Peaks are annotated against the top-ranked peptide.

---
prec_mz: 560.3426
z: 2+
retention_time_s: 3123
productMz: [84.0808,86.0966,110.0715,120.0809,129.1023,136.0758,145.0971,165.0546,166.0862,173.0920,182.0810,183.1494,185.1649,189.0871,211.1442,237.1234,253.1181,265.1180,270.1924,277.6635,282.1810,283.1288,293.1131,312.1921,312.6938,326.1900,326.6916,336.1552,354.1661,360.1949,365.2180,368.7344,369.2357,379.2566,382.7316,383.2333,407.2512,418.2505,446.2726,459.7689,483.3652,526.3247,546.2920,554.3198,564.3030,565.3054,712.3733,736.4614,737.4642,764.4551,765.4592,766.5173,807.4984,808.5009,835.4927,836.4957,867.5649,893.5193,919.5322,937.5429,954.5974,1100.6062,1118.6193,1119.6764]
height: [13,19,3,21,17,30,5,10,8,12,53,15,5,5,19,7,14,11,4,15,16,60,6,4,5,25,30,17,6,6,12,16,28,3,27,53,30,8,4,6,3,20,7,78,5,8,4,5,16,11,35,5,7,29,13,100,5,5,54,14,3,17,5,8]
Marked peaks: [(120.0809, "imm(F)"), (86.0966, "imm(L/I)"), (336.1552, "y3-H2O+"), (253.1181, "y2+"), (84.0808, "imm(K-NH3)"), (1119.6764, "precursor+"), (166.0862, "y1+"), (354.1661, "y3+"), (766.5173, "b7+"), (867.5649, "b8+"), (954.5974, "b9+"), (483.3652, "b4+")]
Interpretation: KIKLPSVTSF, 90%
PTMs: none
Elemental formula: C53H90N12O14
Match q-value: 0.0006
From protein: DNA ligase 1 (LIG1, P18858)
Protein's organism: Homo sapiens
Observed mass: 1118.671 Da
Likely co-fragmented peptide: RIHFPLATY/2 at m/z 559.31, with y1+ 182.0810, b2+ 270.1924, y2+ 283.1288, b3+ 407.2512, b4+ 554.3198, y5+ 564.3030, b6+ 764.4551, b7+ 835.4927

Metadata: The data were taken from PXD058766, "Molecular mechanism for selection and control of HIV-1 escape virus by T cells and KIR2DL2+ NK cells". Species listed for the study: Homo sapiens and Human immunodeficiency virus 1. The analysis was done without digesting the sample with a protease. Measurements were performed with Q Exactive HF as the instrument.